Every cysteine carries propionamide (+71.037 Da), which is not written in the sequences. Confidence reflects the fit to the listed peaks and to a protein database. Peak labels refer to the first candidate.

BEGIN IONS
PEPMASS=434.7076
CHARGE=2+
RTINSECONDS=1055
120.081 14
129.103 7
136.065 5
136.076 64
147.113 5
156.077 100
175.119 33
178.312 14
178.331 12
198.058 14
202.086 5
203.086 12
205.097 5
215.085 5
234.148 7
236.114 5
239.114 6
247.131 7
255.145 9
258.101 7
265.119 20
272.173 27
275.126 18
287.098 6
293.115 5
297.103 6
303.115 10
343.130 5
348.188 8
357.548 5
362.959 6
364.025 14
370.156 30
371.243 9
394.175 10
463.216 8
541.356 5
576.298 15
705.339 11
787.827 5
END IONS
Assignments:
  129.103 y1-H2O
  136.076 imm Y
  147.113 y1
  234.148 y2
  265.119 a2
  293.115 b2
  348.188 y3
  463.216 y4
  576.298 y5
  705.339 y6
Plausible peptides:
#1 YEIDNSK (confident)
Mods: none
Calculated mass: 867.3974 Da
Share of listed intensity explained: 27%
Bond coverage: 6 of 6
Precursor neutral mass: 867.401 Da

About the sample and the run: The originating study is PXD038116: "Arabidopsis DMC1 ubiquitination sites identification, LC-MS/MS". For digestion, trypsin was used. Run on Orbitrap Fusion Lumos.